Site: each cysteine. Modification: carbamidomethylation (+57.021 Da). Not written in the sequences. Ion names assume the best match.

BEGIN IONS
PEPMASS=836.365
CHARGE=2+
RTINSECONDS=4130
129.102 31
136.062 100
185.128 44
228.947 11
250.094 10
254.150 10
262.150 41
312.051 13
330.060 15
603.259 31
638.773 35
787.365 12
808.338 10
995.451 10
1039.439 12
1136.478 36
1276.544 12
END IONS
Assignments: 262.150 y(2), 808.338 y(7), 1039.439 y(10), 1136.478 y(11), 185.128 b(2), 603.259 y(12)-H3PO4(2+), 1276.544 y(13)-H3PO4, 638.773 y(13)-H3PO4(2+), 787.365 prec-H3PO4(2+)
Best hit: LAIAS[+79.9663]PSGSSQSEDSR, 90%
Modified residues: phosphorylation on S5; Molecular formula: C63H107N20O31P; Backbone bonds with an ion: 5 of 15; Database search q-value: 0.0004; From protein: MADF domain-containing protein (C06A6.2, H2KYH8); Location: 367-382; Species: Caenorhabditis elegans; Order taken from the database: L1-A2, I3-S5, S7-S9, S10-D14, S15-R16

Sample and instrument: The sample under study is from Caenorhabditis elegans. Experimental condition: material: whole animals, neuronal proteins labelled by TurboID; genotype: pkc-1(nj3) loss of function; pan-neuronal TurboID; time: young adult; extract: streptavidin-enriched proteins, phosphopeptides. Digestion enzyme: trypsin. The fragmentation method was HCD, and the measurements were made on Q Exactive HF.